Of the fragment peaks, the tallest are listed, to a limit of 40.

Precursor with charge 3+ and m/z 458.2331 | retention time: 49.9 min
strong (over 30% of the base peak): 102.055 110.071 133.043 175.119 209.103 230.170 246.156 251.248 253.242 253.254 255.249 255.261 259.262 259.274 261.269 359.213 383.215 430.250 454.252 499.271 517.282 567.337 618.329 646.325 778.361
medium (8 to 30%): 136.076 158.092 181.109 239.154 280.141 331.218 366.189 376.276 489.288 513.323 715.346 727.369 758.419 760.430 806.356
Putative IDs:
1) [TMT6plex]-EASEC[Carbamidomethyl]LAHAR: 0.99
PTMs: a TMT 6/10/11-plex tag on the N-terminus and carbamidomethylation on C5; Theoretical neutral mass: 1371.6768 Da; Mass error: +0.5 ppm; Share of listed intensity explained: 68%; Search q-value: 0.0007; Species: Mytilus galloprovincialis; Measured neutral mass: 1371.677 Da
Assignments: 175.119 -> y1, 246.156 -> y2, 383.215 -> y3, 454.252 -> y4, 567.337 -> y5, 727.369 -> y6, 359.213 -> b1, 430.250 -> b2, 517.282 -> b3, 646.325 -> b4, 806.356 -> b5, 158.092 -> y1-NH3, 366.189 -> y3-NH3, 499.271 -> b3-H2O, 331.218 -> a1, 489.288 -> a3, 618.329 -> a4, 778.361 -> a5, 181.109 -> int(AH-CO), 209.103 -> int(AH), 280.141 -> int(AHA), 102.055 -> imm. E, 110.071 -> imm. H, 133.043 -> imm. C(cam), 230.170 -> cleaved tag

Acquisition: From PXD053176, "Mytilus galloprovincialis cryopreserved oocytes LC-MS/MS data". This sample is of Mytilus galloprovincialis origin. Digestion: trypsin. These spectra were measured on LTQ Orbitrap Elite.